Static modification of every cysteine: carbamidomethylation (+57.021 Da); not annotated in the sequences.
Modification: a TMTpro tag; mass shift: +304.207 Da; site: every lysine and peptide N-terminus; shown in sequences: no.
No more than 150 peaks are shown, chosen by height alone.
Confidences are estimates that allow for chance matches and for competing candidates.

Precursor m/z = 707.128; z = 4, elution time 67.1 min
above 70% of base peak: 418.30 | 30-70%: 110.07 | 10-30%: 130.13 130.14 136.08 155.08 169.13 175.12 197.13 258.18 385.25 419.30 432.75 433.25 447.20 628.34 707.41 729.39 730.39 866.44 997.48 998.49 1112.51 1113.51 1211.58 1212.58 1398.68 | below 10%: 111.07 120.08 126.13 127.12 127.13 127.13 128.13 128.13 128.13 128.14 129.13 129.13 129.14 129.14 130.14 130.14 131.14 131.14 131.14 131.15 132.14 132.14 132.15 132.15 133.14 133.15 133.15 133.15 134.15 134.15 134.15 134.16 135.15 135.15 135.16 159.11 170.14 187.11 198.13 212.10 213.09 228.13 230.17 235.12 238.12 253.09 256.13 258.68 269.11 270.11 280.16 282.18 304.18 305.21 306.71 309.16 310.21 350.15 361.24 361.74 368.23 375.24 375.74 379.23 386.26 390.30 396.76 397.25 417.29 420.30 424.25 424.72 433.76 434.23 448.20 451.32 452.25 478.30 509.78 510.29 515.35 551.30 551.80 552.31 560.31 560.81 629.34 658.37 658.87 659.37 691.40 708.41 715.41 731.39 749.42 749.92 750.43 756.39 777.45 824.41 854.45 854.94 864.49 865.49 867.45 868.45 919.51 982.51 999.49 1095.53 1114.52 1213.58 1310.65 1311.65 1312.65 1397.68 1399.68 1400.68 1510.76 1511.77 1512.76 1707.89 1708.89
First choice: LPPHDPGTPVLSVVDMHTGGEPLR
Probability: 0.99
Modified residues: only the fixed ones; Theoretical neutral mass: 2824.4866 Da; Explained intensity: 84%; Bonds covered: 17 of 23; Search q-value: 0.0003; Protein's organism: Homo sapiens; Precursor neutral mass: 2824.483 Da; Order not shown by the fragments: P3-H4, P6-G7, P9-V10, G19-E21, P22-L23
Marked peaks:
  175.12 y1+
  385.25 y3+
  628.34 y6+
  729.39 y7+
  866.44 y8+
  997.48 y9+
  1112.51 y10+
  1211.58 y11+
  1310.65 y12+
  1397.68 y13+
  1510.76 y14+
  418.30 b1+
  515.35 b2+
  375.24 b4++
  864.49 b5+
  432.75 b5++
  509.78 b7++
  560.31 b8++
  658.37 b10++
  368.23 y3-NH3+
  424.72 y8-H2O++
  551.30 b8-H2O++
  749.42 b12-H2O++
  390.30 a1+
  155.08 internal PG
  159.11 internal SV-CO
  169.13 internal PV-CO
  187.11 internal SV
  197.13 internal PV
  213.09 internal DP
  235.12 internal PH
  238.12 internal PGT-H2O
  253.09 internal HD
  256.13 internal PGT
  269.11 internal MH
  270.11 internal DPG
  310.21 internal PVL
  350.15 internal PHD
  397.25 internal PVLS
  447.20 internal PPHD
  452.25 internal PGTPV
  110.07 imm(H)
  305.21 whole tag
  126.13 reporter ion
  127.12 reporter ion
  127.13 reporter ion
  127.13 reporter ion
  128.13 reporter ion
  128.13 reporter ion
  128.13 reporter ion
  128.14 reporter ion
  129.13 reporter ion
  129.13 reporter ion
  129.14 reporter ion
  129.14 reporter ion
  130.13 reporter ion
  130.14 reporter ion
  130.14 reporter ion
  130.14 reporter ion
  131.14 reporter ion
  131.14 reporter ion
  131.14 reporter ion
  131.15 reporter ion
  132.14 reporter ion
  132.14 reporter ion
  132.15 reporter ion
  132.15 reporter ion
  133.14 reporter ion
  133.15 reporter ion
  133.15 reporter ion
  133.15 reporter ion
  134.15 reporter ion
  134.15 reporter ion
  134.15 reporter ion
  134.16 reporter ion
  135.15 reporter ion
  135.15 reporter ion
  135.16 reporter ion
  111.07 imm(H) 13C
  170.14 internal PV-CO 13C
  198.13 internal PV 13C
  375.74 b4++ 13C
  386.26 y3+ 13C
  419.30 b1+ 13C
  420.30 b1+ 13C2
  433.25 b5++ 13C
  448.20 internal PPHD 13C
  510.29 b7++ 13C
  551.80 b8-H2O++ 13C
  552.31 b8-H2O++ 13C2
  560.81 b8++ 13C
  629.34 y6+ 13C
  658.87 b10++ 13C
  659.37 b10++ 13C2
  730.39 y7+ 13C
  731.39 y7+ 13C2
  749.92 b12-H2O++ 13C
  750.43 b12-H2O++ 13C2
  865.49 b5+ 13C
  867.45 y8+ 13C
  868.45 y8+ 13C2
  998.49 y9+ 13C
  999.49 y9+ 13C2
  1113.51 y10+ 13C
  1114.52 y10+ 13C2
  1212.58 y11+ 13C
  1213.58 y11+ 13C2
  1311.65 y12+ 13C
  1312.65 y12+ 13C2
  1398.68 y13+ 13C
  1399.68 y13+ 13C2
  1400.68 y13+ 13C3

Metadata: Sample species: Homo sapiens. Recorded for this sample: material: cells. For digestion, trypsin was used. Fragmentation = HCD.